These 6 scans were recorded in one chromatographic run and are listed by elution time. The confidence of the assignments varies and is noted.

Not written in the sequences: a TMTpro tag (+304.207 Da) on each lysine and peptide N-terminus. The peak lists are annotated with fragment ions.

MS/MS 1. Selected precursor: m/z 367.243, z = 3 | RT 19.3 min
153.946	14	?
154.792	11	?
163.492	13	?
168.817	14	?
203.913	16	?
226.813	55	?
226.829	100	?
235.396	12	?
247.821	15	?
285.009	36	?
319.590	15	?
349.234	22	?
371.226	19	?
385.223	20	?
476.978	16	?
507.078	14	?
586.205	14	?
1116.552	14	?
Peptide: no peptide assigned
Precursor neutral mass: 1098.707 Da

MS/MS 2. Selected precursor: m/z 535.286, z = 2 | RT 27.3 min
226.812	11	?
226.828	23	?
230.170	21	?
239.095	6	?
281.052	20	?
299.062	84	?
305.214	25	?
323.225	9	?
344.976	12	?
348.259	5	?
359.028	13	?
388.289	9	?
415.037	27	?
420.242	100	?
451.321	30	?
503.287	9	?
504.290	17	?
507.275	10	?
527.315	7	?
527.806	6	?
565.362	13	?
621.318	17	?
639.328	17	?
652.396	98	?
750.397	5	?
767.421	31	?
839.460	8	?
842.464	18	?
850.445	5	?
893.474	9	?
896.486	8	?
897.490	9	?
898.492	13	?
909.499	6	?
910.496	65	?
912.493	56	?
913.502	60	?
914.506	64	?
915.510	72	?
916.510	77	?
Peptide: no peptide assigned
Precursor neutral mass: 1068.557 Da

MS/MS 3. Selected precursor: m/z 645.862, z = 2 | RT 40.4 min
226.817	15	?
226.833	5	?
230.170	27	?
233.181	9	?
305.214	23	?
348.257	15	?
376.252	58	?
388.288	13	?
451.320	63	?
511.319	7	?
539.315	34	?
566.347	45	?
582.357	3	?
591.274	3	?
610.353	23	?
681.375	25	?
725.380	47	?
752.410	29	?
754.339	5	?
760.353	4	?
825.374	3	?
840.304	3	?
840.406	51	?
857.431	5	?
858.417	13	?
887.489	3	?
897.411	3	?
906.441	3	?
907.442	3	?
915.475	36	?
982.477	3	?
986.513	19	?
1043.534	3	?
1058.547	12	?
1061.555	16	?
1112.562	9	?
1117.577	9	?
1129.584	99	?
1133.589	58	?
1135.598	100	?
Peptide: not identified
Precursor neutral mass: 1289.709 Da

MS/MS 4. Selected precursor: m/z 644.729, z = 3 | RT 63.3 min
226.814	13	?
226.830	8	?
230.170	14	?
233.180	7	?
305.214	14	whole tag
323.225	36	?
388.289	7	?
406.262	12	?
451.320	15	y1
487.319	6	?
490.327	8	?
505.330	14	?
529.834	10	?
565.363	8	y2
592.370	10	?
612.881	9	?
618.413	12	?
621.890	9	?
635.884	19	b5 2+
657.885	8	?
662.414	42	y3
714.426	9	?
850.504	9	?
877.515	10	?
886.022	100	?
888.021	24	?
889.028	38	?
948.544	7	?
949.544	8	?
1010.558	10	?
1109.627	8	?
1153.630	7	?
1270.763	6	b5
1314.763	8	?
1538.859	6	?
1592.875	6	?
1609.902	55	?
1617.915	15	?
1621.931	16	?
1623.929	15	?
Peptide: IQYEKPNK
Chance of being right: 55%
Alternatives: something unlisted (45%)
Precursor neutral mass: 1931.165 Da

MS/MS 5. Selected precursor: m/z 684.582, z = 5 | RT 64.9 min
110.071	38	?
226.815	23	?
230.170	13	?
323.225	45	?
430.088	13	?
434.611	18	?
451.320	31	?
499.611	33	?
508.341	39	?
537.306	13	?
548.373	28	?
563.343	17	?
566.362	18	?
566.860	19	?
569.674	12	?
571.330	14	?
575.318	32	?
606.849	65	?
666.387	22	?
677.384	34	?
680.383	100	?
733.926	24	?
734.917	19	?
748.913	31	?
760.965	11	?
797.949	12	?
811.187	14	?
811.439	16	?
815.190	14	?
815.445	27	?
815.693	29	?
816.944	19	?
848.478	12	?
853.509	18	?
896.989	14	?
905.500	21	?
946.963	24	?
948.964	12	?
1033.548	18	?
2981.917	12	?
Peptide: none found
Precursor neutral mass: 3417.874 Da

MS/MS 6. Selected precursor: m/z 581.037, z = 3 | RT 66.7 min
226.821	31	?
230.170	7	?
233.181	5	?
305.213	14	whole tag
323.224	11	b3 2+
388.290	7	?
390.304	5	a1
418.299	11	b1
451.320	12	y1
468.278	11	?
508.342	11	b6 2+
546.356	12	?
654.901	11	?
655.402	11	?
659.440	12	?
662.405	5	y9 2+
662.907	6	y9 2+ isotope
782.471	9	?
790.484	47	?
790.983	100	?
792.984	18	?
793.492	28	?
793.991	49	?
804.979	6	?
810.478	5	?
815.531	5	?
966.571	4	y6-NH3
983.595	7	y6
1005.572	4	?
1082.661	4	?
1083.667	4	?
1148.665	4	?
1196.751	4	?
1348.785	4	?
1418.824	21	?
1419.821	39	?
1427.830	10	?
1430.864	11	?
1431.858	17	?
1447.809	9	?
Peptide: LARLTRSTSK
Chance of being right: 70%
Alternatives: something unlisted (30%)
Precursor neutral mass: 1740.089 Da

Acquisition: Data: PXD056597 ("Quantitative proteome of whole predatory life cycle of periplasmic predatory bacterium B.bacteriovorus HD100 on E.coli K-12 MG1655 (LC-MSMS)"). Material from Bdellovibrio bacteriovorus HD100 was analysed. Sample details: strain: HD100 and K-12 MG1655; material: cell pellet; genotype: wild type; medium: Ca/HEPES buffer. Cleaved with trypsin. MS used: Orbitrap Fusion Lumos.